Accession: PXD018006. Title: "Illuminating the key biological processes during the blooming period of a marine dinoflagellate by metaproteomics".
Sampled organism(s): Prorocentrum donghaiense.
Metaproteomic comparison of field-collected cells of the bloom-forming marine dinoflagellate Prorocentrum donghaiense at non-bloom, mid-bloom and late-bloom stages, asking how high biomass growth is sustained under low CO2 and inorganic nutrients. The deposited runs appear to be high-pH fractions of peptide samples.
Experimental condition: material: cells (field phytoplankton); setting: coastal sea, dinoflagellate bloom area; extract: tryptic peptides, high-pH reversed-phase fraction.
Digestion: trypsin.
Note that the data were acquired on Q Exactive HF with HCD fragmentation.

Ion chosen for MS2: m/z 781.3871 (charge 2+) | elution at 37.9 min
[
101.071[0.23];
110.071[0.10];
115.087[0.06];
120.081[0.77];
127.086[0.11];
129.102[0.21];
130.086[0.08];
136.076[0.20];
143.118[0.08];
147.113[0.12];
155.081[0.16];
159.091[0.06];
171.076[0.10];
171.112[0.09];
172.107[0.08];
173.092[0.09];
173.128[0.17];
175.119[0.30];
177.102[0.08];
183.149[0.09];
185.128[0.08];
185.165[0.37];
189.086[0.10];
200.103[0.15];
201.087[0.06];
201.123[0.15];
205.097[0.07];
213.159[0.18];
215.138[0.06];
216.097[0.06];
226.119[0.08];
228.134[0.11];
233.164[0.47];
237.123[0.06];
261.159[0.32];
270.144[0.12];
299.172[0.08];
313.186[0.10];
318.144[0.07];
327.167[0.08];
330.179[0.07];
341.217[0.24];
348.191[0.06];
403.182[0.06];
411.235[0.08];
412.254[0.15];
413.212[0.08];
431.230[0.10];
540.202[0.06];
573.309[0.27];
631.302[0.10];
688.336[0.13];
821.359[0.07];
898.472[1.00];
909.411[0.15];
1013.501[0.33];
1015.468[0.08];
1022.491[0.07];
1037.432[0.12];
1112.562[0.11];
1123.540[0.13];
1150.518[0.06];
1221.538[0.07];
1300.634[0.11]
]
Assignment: GPAGGVTIFMPTEER (0.99)
Mods: none
Elemental formula: C68H108N18O22S
Theoretical neutral mass: 1560.7606 Da
Backbone bonds with an ion: 7 of 14
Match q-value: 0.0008
Protein match: ATP-dependent zinc metalloprotease FtsH (PCOR1329_LOCUS4899, A0ABN9PUE4)
Protein positions: 266-280
Order taken from the database: G1-P2, G4-V6, F9-M10, P11-E14
Matched peaks:
[
101.071[0.23] "unknown";
110.071[0.10] "unknown";
115.087[0.06] "unknown";
120.081[0.77] "F immonium";
127.086[0.11] "a2";
129.102[0.21] "unknown";
130.086[0.08] "unknown";
136.076[0.20] "unknown";
143.118[0.08] "unknown";
147.113[0.12] "unknown";
155.081[0.16] "b2";
159.091[0.06] "unknown";
171.076[0.10] "unknown";
171.112[0.09] "unknown";
172.107[0.08] "unknown";
173.092[0.09] "unknown";
173.128[0.17] "unknown";
175.119[0.30] "y1";
177.102[0.08] "unknown";
183.149[0.09] "unknown";
185.128[0.08] "unknown";
185.165[0.37] "unknown";
189.086[0.10] "unknown";
200.103[0.15] "unknown";
201.087[0.06] "unknown";
201.123[0.15] "unknown";
205.097[0.07] "unknown";
213.159[0.18] "unknown";
215.138[0.06] "unknown";
216.097[0.06] "unknown";
226.119[0.08] "b3";
228.134[0.11] "unknown";
233.164[0.47] "unknown";
237.123[0.06] "unknown";
261.159[0.32] "unknown";
270.144[0.12] "unknown";
299.172[0.08] "unknown";
313.186[0.10] "unknown";
318.144[0.07] "unknown";
327.167[0.08] "unknown";
330.179[0.07] "unknown";
341.217[0.24] "unknown";
348.191[0.06] "unknown";
403.182[0.06] "unknown";
411.235[0.08] "unknown";
412.254[0.15] "unknown";
413.212[0.08] "unknown";
431.230[0.10] "unknown";
540.202[0.06] "unknown";
573.309[0.27] "unknown";
631.302[0.10] "y5";
688.336[0.13] "unknown";
821.359[0.07] "unknown";
898.472[1.00] "unknown";
909.411[0.15] "y7";
1013.501[0.33] "unknown";
1015.468[0.08] "unknown";
1022.491[0.07] "y8";
1037.432[0.12] "unknown";
1112.562[0.11] "unknown";
1123.540[0.13] "y9";
1150.518[0.06] "unknown";
1221.538[0.07] "unknown";
1300.634[0.11] "unknown"
]